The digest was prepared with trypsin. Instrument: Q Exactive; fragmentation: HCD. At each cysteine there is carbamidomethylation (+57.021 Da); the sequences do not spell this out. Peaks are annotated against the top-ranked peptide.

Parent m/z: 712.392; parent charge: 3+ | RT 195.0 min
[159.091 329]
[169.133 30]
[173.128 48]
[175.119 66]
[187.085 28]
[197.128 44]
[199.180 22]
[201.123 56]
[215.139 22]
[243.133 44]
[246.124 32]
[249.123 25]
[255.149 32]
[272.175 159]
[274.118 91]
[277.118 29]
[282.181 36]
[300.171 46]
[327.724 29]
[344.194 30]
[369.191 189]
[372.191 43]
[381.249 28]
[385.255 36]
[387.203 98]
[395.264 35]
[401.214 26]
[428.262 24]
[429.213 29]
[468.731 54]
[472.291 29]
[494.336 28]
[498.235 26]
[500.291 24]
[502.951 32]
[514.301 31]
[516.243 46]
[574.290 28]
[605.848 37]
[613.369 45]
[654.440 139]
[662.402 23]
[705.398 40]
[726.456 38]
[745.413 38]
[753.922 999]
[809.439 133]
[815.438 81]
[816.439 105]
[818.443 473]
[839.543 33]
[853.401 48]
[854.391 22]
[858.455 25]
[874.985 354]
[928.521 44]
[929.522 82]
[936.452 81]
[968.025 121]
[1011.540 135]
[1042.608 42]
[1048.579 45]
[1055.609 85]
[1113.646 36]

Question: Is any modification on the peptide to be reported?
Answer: No, none.

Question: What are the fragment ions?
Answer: 159.091: imm W; 173.128: a2; 175.119: y1; 201.123: b2; 215.139: int(IE-CO); 243.133: int(IE); 246.124: int(SW-CO); 272.175: int(WI-CO); 274.118: int(SW); 300.171: int(WI); 327.724: y5++; 369.191: b3-H2O; 385.255: y3; 387.203: b3; 429.213: int(WIE); 472.291: a4; 500.291: b4; 516.243: int(SWIE); 605.848: y10++; 654.440: y5; 705.398: y12++; 745.413: y13-NH3++; 753.922: y13++; 809.439: y14-H2O++; 818.443: y14++; 874.985: y15++; 968.025: y16++; 1011.540: y17++

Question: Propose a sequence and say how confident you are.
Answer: ISWIEPAQAELQDIRPLR 0.99

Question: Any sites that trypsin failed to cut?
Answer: Missed sites: 0.

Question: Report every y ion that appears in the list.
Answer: y1, y3, y5, y10, y12, y13, y14, y15, y16 and y17.